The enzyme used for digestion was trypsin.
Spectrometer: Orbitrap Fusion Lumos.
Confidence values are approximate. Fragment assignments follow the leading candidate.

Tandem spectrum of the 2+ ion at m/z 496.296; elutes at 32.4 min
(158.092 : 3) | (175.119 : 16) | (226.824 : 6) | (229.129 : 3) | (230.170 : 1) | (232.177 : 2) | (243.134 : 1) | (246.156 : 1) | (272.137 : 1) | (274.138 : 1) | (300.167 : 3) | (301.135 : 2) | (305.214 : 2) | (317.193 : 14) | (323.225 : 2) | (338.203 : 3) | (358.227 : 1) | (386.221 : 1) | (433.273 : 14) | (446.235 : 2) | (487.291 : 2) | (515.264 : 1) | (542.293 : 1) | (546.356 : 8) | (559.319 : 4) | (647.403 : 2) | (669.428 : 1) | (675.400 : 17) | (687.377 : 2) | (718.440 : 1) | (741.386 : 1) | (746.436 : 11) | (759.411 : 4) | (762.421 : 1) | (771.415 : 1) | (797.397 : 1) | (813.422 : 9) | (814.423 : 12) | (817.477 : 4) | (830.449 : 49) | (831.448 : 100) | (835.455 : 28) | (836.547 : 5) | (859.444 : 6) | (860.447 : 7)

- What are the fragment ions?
  y1-NH3: 158.092
y1: 175.119
y2-NH3: 229.129
y2: 246.156
y3-NH3: 300.167
tag ion: 305.214
y3: 317.193
b2: 433.273
y4: 446.235
p-H2O++: 487.291
y5-NH3: 542.293
b3: 546.356
y5: 559.319
a4: 647.403
b4: 675.400
a5: 718.440
b5: 746.436
b6: 817.477

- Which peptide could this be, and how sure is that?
  - (+304.21)-AGLEAAR, 0.98

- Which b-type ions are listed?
  b2, b3, b4, b5 and b6.

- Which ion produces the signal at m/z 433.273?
  The peak at m/z 433.273 comes from b2, that is, the first 2 residues (AG), charge 1+.